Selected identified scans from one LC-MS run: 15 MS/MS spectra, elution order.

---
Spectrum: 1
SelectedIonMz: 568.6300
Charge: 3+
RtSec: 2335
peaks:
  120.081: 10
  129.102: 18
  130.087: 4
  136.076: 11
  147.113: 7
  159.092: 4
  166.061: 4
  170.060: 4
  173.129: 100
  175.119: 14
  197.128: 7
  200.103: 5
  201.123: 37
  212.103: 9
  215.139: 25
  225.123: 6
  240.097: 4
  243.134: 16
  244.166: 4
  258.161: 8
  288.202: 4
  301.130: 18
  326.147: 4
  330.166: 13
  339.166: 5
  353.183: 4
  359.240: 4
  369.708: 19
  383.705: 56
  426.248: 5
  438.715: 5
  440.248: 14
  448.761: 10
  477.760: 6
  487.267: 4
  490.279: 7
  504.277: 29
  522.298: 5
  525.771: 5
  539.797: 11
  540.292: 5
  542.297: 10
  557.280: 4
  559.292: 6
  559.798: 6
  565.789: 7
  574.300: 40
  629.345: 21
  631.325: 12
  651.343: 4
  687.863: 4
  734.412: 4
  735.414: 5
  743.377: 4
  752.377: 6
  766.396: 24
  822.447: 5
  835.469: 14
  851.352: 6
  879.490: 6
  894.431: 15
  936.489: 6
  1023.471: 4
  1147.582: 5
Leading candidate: SLELNPNNSTAM(ox)LRK
Assignment confidence: 0.99
PTMs: oxidation on M12 | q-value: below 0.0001 | From protein: Protein SGT1 homolog (SUGT1, Q9Y2Z0) | Protein's organism: Homo sapiens | Precursor neutral mass: 1702.868 Da
Assigned peaks: y_1-H2O 129.10, y_1-NH3 130.09, y_1 147.11, a_2 173.13, b_2 201.12, int NPN 326.15, b_3 330.17, y_9²⁺ 525.77, y_10-CH4SO²⁺ 542.30, y_10-NH3²⁺ 565.79, y_10²⁺ 574.30, y_11²⁺ 631.33, y_12²⁺ 687.86, y_6 735.41, y_13-H2O²⁺ 743.38, y_13²⁺ 752.38, y_7 822.45, y_8 936.49, y_10 1147.58

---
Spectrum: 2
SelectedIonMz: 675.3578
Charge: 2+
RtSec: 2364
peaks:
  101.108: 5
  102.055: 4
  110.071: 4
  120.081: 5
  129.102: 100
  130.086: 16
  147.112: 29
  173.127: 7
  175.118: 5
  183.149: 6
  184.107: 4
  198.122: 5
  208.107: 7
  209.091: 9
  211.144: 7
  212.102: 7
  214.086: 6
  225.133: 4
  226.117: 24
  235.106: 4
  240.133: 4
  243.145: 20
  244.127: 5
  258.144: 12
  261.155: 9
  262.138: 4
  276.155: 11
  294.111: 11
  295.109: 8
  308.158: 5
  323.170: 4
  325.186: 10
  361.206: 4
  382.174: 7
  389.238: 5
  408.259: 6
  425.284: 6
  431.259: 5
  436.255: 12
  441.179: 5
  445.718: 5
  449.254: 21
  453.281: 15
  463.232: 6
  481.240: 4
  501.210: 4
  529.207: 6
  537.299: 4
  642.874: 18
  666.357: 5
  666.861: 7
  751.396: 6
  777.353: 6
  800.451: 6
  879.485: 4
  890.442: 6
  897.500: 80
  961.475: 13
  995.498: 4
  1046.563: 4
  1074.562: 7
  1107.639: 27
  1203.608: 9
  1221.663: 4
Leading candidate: RTSMETALALEK
Assignment confidence: 0.90
PTMs: none | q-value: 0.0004 | From protein: F-box only protein 22 (FBXO22, Q8NEZ5) | Protein's organism: Homo sapiens | Precursor neutral mass: 1348.701 Da
Assigned peaks: immonium K 101.11, immonium E 102.06, y_1-H2O 129.10, y_1-NH3 130.09, y_1 147.11, y_2-H2O 258.14, y_2 276.16, y_3 389.24, b_8²⁺ 445.72, b_9²⁺ 481.24, precursor-H2O²⁺ 666.36, precursor-H2O²⁺ iso1 666.86, b_7 777.35, b_8 890.44, b_9 961.48, a_10 1046.56, b_10 1074.56, b_11 1203.61

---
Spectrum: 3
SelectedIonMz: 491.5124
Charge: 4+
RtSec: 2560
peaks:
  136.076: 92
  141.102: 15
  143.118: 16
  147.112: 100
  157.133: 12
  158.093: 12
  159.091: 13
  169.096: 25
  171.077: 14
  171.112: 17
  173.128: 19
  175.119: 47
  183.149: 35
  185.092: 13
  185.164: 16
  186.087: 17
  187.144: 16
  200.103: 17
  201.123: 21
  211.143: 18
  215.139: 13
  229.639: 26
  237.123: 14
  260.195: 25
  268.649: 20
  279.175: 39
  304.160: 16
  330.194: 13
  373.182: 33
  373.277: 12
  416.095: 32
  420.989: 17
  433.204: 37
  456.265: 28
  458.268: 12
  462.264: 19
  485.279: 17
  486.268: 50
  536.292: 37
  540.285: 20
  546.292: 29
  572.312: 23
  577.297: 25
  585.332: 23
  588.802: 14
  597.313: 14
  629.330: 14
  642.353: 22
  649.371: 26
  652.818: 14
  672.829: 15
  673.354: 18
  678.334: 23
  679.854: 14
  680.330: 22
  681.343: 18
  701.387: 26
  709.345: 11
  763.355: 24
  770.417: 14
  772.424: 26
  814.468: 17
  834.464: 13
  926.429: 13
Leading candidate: TDRIVGQNSGTSMKDLLK
Assignment confidence: 0.99
PTMs: none | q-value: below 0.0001 | From protein: Threonine synthase-like 1 (THNSL1, Q8IYQ7) | Protein's organism: Homo sapiens | Precursor neutral mass: 1962.020 Da
Assigned peaks: y_1 147.11, y_3²⁺ 187.14, y_2 260.20, b_3 373.18, y_3 373.28, a_4 458.27, b_4 486.27, y_10²⁺ 540.29, b_5 585.33, y_11-NH3²⁺ 588.80, y_11²⁺ 597.31, b_6 642.35, y_12-NH3²⁺ 652.82, y_13-NH3²⁺ 681.34, b_7 770.42, y_7 834.46

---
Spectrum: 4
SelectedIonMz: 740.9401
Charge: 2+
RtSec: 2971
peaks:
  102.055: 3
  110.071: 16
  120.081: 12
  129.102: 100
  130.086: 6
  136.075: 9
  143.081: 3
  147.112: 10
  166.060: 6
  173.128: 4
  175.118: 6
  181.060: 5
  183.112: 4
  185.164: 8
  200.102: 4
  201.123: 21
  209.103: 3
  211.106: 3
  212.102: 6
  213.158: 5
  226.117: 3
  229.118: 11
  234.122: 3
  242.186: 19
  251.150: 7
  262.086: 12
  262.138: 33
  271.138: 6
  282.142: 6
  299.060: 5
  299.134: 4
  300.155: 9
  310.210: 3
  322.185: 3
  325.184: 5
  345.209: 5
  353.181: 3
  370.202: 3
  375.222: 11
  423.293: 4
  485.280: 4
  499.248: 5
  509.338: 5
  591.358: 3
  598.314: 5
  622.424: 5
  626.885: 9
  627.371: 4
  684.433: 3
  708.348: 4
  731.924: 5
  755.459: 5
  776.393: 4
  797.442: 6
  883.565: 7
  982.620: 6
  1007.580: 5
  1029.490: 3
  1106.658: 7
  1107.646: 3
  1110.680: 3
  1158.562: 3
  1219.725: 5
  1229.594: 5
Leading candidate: EVAAQVKAPLVLKD
Assignment confidence: 0.99
PTMs: none | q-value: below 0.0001 | From protein: Parkinson disease protein 7 (PARK7, Q99497) | Protein's organism: Homo sapiens | Precursor neutral mass: 1479.866 Da
Assigned peaks: a_1 102.06, a_2 201.12, b_2-H2O 211.11, b_2 229.12, y_2 262.14, int AAQ 271.14, b_3-H2O 282.14, b_3 300.16, int PLV 310.21, b_4-H2O 353.18, y_3 375.22, int PLVL 423.29, b_5 499.25, y_11²⁺ 591.36, b_6 598.31, y_12²⁺ 626.89, y_6 684.43, precursor-H2O²⁺ 731.92, y_7 755.46, b_8 797.44, y_8 883.57, y_9 982.62, b_10 1007.58, b_11 1106.66, y_10 1110.68, b_12 1219.73

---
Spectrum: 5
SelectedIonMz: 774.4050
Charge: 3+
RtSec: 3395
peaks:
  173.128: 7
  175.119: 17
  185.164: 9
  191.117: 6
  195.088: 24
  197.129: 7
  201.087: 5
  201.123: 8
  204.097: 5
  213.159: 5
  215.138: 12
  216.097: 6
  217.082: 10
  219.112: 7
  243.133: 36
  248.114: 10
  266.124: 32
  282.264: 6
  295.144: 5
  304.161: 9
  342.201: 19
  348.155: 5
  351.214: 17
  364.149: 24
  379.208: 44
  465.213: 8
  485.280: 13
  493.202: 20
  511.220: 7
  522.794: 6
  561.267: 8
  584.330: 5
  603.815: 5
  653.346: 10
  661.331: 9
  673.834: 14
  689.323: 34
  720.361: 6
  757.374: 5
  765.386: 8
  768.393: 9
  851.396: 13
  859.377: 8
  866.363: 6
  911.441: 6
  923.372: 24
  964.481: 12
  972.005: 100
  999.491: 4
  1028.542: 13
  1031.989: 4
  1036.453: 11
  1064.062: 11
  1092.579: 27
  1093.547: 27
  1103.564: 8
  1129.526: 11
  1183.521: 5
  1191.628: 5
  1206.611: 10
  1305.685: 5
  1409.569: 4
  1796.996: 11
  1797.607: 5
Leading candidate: HGAIPVTNLMAGDRVIVSGEER
Assignment confidence: 0.90
PTMs: none | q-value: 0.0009 | From protein: DNA replication ATP-dependent helicase/nuclease DNA2 (DNA2, P51530) | Protein's organism: Homo sapiens | Precursor neutral mass: 2320.193 Da
Assigned peaks: y_1 175.12, b_2 195.09, b_3-H2O 248.11, b_3 266.12, y_2 304.16, a_4 351.21, b_4 379.21, y_9²⁺ 522.79, precursor-H2O³⁺ 768.39, y_18²⁺ 972.01, y_19²⁺ 1028.54, y_20²⁺ 1064.06, y_21²⁺ 1092.58

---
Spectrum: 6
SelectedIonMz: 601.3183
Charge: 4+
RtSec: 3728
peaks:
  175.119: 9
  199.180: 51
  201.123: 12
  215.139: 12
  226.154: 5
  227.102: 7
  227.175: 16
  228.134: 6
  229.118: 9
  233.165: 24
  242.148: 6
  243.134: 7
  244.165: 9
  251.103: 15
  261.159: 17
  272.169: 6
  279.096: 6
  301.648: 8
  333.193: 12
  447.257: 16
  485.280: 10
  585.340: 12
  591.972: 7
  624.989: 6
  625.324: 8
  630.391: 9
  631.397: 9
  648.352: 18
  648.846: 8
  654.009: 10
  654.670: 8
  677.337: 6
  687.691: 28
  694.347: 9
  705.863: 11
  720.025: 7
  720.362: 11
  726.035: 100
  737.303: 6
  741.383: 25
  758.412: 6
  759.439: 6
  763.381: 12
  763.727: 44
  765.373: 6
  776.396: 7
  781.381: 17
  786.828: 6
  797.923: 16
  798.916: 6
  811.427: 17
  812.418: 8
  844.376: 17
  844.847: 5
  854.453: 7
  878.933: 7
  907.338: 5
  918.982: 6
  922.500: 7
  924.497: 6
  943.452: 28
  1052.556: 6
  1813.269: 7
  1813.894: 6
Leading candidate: ILDTSVAYVRGEENLAGWRPR
Assignment confidence: 0.90
PTMs: none | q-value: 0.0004 | From protein: Kinesin-like protein KIF1B (KIF1B, O60333) | Protein's organism: Homo sapiens | Precursor neutral mass: 2401.244 Da
Assigned peaks: y_1 175.12, a_2 199.18, b_2 227.18, int LAG 242.15, y_2 272.17, y_8²⁺ 485.28, y_15³⁺ 591.97, y_16³⁺ 624.99, y_16³⁺ iso1 625.32, y_17³⁺ 654.01, y_18³⁺ 687.69, y_19³⁺ 726.04, y_20³⁺ 763.73, b_14-H2O²⁺ 765.37, y_15-NH3²⁺ 878.93

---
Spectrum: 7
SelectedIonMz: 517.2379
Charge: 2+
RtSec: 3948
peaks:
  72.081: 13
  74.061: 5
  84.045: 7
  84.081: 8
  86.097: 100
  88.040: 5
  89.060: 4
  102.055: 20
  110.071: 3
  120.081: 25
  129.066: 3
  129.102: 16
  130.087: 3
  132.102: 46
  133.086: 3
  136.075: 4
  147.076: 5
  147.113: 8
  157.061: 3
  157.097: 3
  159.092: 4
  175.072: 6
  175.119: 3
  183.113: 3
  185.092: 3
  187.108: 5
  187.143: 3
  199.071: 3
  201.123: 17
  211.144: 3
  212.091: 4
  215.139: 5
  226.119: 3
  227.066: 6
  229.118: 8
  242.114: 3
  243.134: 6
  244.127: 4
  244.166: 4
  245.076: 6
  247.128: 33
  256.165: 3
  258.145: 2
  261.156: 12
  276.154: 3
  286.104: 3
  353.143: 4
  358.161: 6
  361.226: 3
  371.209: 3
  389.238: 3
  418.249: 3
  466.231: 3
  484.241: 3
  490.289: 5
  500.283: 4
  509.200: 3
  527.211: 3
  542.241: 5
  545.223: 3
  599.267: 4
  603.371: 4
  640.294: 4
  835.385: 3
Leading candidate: SSEGPSLEDL
Assignment confidence: 0.90
PTMs: none | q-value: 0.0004 | From protein: Centromere protein M (CENPM, Q9NSP4) | Protein's organism: Homo sapiens | Precursor neutral mass: 1032.461 Da
Assigned peaks: immonium E-H2O 84.05, immonium L/I 86.10, immonium D 88.04, immonium E 102.06, y_1 132.10, a_2 147.08, b_2-H2O 157.06, int PS-CO 157.10, b_2 175.07, int SL-H2O 183.11, int PS 185.09, int SL 201.12, int LE-CO 215.14, int ED-H2O 227.07, y_2-H2O 229.12, int GPS 242.11, int LE 243.13, int ED 245.08, y_2 247.13, b_3-H2O 286.10, y_3-H2O 358.16, b_6-H2O 527.21, b_6 545.22, b_7-H2O 640.29

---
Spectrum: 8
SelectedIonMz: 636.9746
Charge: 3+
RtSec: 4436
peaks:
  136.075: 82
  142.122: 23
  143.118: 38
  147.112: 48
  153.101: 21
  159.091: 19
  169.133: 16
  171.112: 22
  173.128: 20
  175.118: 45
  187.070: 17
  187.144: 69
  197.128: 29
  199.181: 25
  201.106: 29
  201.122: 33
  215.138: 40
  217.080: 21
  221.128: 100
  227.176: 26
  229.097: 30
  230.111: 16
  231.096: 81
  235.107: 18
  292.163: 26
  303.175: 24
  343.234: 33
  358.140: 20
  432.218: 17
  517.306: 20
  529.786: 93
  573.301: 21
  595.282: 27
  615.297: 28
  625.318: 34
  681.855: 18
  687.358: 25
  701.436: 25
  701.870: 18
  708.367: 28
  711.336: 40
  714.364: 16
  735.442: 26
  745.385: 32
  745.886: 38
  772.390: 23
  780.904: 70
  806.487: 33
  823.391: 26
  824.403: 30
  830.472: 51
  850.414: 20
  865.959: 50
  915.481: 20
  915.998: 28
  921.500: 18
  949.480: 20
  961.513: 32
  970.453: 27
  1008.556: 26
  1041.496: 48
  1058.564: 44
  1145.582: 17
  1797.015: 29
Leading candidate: GGFSEVYKAFDLYEQR
Assignment confidence: 0.99
PTMs: none | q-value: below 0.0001 | From protein: Serine/threonine-protein kinase tousled-like 1 (TLK1, Q9UKI8) | Protein's organism: Homo sapiens | Precursor neutral mass: 1907.902 Da
Assigned peaks: immonium Y 136.08, y_1 175.12, y_2 303.18, y_3 432.22, y_4 595.28, y_5 708.37, y_6 823.39, y_13²⁺ 824.40, b_8-H2O 850.41, y_7 970.45, y_8 1041.50

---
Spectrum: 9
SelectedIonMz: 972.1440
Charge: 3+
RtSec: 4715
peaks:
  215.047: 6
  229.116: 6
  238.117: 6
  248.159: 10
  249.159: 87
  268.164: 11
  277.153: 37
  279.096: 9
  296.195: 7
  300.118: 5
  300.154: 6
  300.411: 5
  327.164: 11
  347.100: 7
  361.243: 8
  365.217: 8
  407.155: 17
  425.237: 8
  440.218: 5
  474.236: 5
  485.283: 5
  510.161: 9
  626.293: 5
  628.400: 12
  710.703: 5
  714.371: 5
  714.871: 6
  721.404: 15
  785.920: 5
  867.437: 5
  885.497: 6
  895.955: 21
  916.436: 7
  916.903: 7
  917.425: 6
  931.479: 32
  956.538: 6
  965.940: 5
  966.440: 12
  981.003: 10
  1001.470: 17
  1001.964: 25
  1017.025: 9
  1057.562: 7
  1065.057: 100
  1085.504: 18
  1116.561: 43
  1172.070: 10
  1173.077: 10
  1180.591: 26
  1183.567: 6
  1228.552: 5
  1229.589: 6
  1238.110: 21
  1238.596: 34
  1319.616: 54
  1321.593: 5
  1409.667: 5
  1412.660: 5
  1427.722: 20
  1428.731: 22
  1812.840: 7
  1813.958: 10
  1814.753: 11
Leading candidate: YIYDQCPAVAGYGPIEQLPDYNRIR
Assignment confidence: 0.90
PTMs: none | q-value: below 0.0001 | From protein: Cytochrome b-c1 complex subunit 1, mitochondrial (UQCRC1, P31930) | Protein's organism: Homo sapiens | Precursor neutral mass: 2913.410 Da
Assigned peaks: a_2 249.16, int PAV 268.16, b_2 277.15, int YD 279.10, int DQC 347.10, int YDQ 407.16, b_3 440.22, int YDQC 510.16, y_5 721.40, y_13²⁺ 785.92, y_14²⁺ 867.44, y_15²⁺ 895.96, y_16²⁺ 931.48, y_17²⁺ 981.00, y_19²⁺ 1065.06, y_20²⁺ 1116.56, y_21-NH3²⁺ 1172.07, y_21²⁺ 1180.59, y_22-NH3²⁺ 1229.59, y_22²⁺ 1238.11, y_23²⁺ 1319.62

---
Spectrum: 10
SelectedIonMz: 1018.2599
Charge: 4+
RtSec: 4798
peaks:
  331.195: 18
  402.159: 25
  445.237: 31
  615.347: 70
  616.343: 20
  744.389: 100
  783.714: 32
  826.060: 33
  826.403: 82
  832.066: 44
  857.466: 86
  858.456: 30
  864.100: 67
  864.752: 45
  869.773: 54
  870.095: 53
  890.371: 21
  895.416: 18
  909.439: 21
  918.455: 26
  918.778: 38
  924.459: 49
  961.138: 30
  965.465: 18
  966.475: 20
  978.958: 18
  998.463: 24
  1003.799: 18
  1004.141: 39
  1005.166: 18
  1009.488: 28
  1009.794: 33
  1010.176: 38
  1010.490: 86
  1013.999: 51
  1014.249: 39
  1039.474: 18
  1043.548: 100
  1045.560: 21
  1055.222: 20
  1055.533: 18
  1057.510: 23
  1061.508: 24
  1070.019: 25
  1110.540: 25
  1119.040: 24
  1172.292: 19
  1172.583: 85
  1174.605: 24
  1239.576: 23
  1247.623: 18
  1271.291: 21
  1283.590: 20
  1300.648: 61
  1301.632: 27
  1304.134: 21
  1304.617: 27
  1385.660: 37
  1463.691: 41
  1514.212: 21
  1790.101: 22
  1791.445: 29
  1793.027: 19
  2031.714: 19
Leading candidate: QMEGIYADIPVRRPESSAHVQELYQEWLEGINSPK
Assignment confidence: 0.90
PTMs: none | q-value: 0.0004 | From protein: Nuclear prelamin A recognition factor (NARF, Q9UHQ1) | Protein's organism: Homo sapiens | Precursor neutral mass: 4069.010 Da
Assigned peaks: y_3 331.20, y_4 445.24, y_6 615.35, y_7 744.39, b_22³⁺ 832.07, y_8 857.47, b_23³⁺ 869.77, b_8-H2O 890.37, b_17²⁺ 965.47, precursor-NH3⁴⁺ 1014.00, precursor-NH3⁴⁺ iso1 1014.25, y_9 1043.55, b_20-NH3²⁺ 1110.54, b_20²⁺ 1119.04, y_10 1172.58, b_22²⁺ 1247.62, y_11 1300.65, b_23²⁺ 1304.13, b_24²⁺ 1385.66, y_12 1463.69, b_26²⁺ 1514.21

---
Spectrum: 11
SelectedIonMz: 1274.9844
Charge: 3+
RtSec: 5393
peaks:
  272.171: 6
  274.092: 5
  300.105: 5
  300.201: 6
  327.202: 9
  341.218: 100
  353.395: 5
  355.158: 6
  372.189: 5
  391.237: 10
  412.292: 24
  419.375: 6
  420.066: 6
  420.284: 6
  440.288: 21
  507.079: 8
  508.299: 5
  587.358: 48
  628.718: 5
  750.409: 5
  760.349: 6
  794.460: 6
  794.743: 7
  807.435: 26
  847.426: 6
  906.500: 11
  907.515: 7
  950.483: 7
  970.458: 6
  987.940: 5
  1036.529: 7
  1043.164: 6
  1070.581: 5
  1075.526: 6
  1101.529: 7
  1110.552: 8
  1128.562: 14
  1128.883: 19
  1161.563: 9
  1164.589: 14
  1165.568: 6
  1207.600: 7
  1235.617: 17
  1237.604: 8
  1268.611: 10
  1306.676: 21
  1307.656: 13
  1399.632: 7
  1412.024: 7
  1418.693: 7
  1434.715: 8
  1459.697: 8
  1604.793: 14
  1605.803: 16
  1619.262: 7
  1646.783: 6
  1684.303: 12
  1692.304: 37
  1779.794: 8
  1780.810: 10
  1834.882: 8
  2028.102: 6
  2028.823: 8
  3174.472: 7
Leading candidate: ILNVPQELYEKGYVKDVDDGLQAAEEVGYPVMIK
Assignment confidence: 0.90
PTMs: none | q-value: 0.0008 | From protein: Acetyl-CoA carboxylase 1 (ACACA, Q13085) | Protein's organism: Homo sapiens | Precursor neutral mass: 3821.931 Da
Assigned peaks: int LNV 327.20, b_3 341.22, int PQE 355.16, y_3 391.24, a_4 412.29, b_4 440.29, y_5 587.36, y_6 750.41, int PQELYE 760.35, y_7 807.44, y_8 906.50, b_8 907.52, b_9 1070.58, b_19-NH3²⁺ 1101.53, y_10 1164.59, y_11 1235.62, y_12 1306.68, y_13 1434.72, y_15 1604.79, y_15 iso1 1605.80, y_30²⁺ 1692.30, y_17 1834.88

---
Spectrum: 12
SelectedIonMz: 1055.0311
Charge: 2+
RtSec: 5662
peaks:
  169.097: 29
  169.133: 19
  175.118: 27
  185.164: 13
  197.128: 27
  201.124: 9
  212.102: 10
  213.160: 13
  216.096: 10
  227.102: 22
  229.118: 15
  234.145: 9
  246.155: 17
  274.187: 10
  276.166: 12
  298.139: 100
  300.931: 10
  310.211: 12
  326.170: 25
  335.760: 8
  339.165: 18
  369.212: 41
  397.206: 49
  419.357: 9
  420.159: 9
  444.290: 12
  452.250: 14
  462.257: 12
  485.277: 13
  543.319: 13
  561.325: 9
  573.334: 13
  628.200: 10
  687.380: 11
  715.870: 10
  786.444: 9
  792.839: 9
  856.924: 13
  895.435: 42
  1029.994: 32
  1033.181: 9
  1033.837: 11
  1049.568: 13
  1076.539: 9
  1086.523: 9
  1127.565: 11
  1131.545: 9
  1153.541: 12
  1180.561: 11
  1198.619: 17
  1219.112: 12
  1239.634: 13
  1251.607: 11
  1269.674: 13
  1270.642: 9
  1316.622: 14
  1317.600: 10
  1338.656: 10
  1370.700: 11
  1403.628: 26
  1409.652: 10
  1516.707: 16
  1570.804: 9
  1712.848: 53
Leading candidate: APEVPVISGAFCYDVVLDSK
Assignment confidence: 0.90
PTMs: none | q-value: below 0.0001 | From protein: Large ribosomal subunit protein mL39 (MRPL39, Q9NYK5) | Protein's organism: Homo sapiens | Precursor neutral mass: 2108.048 Da
Assigned peaks: b_2 169.10, int SGA 216.10, y_2 234.15, b_3 298.14, int PVI 310.21, int PEV 326.17, a_4 369.21, b_4 397.21, y_4 462.26, y_5-H2O 543.32, y_5 561.33, y_16²⁺ 856.92, y_12 1316.62, y_13 1403.63, y_14 1516.71, y_16 1712.85

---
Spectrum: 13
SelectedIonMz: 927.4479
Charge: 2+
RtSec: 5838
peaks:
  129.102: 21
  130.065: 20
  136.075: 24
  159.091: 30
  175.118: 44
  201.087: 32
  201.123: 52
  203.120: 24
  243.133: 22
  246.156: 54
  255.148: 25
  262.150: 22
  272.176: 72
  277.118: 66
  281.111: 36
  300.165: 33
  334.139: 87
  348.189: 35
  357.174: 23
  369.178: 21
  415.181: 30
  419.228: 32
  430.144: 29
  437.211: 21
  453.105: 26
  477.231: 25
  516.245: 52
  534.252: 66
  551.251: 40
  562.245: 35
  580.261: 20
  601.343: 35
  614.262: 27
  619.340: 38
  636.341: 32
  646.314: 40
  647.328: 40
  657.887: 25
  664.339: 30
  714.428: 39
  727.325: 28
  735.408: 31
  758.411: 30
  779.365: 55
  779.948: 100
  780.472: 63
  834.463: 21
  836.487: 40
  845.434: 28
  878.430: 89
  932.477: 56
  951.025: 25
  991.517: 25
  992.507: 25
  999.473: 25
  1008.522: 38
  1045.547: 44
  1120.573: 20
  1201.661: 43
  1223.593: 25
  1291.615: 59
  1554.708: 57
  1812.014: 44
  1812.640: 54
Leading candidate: WLSDECTNAVVNFLSR
Assignment confidence: 0.90
PTMs: none | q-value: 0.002 | From protein: Enoyl-CoA delta isomerase 2 (ECI2, O75521) | Protein's organism: Homo sapiens | Precursor neutral mass: 1852.881 Da
Assigned peaks: immonium W 159.09, y_1 175.12, y_2 262.15, a_2 272.18, b_2 300.17, y_5 636.34, y_6 735.41, y_14 1554.71

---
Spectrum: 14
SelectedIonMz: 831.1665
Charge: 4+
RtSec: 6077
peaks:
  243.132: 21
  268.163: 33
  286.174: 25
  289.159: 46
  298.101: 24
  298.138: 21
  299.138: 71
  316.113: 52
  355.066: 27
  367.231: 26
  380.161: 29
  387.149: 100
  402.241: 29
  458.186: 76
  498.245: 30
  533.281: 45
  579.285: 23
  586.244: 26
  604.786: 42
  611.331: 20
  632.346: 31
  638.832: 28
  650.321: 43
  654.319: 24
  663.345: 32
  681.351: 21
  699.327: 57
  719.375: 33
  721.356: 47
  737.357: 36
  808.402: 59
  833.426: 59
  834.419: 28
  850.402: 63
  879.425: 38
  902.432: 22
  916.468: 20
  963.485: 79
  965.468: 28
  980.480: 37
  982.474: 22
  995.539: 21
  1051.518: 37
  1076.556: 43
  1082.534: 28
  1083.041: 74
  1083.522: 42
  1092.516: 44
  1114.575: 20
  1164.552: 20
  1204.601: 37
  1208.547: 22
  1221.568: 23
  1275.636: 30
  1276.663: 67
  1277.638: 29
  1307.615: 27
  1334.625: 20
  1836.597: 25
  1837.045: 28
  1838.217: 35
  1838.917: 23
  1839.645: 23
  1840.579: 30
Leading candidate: HKGFAFVEYEVPEAAQLALEQMNSVMLGGR
Assignment confidence: 0.90
PTMs: none | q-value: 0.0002 | From protein: Poly(U)-binding-splicing factor PUF60 (PUF60, Q9UHX1) | Protein's organism: Homo sapiens | Precursor neutral mass: 3320.637 Da
Assigned peaks: y_3 289.16, y_4 402.24, y_5 533.28, b_10²⁺ 604.79, y_6 632.35, b_11²⁺ 654.32, y_7 719.38, y_8 833.43, b_16²⁺ 902.43, b_8 916.47, y_10 1092.52, b_10 1208.55, y_11 1221.57, b_11 1307.62, y_12 1334.63

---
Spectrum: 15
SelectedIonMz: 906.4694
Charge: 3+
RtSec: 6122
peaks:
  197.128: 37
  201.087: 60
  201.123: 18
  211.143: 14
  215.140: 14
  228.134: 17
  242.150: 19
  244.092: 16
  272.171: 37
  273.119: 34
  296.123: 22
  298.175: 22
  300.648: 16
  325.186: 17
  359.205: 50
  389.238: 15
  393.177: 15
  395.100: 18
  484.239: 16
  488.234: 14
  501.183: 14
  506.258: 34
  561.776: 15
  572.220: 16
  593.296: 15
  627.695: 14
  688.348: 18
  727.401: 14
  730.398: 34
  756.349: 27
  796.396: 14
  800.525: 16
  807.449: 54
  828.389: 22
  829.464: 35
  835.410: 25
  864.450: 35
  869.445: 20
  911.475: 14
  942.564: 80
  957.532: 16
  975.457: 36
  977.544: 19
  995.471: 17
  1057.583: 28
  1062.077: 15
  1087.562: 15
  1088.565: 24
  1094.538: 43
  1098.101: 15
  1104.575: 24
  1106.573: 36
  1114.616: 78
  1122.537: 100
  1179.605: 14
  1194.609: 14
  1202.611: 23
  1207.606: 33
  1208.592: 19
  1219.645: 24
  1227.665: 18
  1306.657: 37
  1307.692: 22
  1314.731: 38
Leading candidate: EALPTWDKQIQSLCFQVNNLLEK
Assignment confidence: 0.90
PTMs: none | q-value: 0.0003 | From protein: COP9 signalosome complex subunit 4 (COPS4, Q9BT78) | Protein's organism: Homo sapiens | Precursor neutral mass: 2716.386 Da
Assigned peaks: b_2 201.09, y_3 389.24, y_6 730.40, y_7 829.46, y_8 957.53, y_9-NH3 1087.56, y_20²⁺ 1202.61, y_10 1207.61

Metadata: The analysed material came from Homo sapiens. The study asks which proteins interact with the previously uncharacterised protein CYYR1. HEK293 cells were transfected with GFP-CYYR1 or GFP alone, and lysates were purified on GFP-Trap resin and compared by label-free quantitative proteomics, with five biological replicates per condition. Conditions of this sample: strain: HEK293; material: cell lysate; extract: GFP-Trap affinity pull-down. Digestion protease: trypsin. Data were collected with HCD fragmentation on Q Exactive HF-X.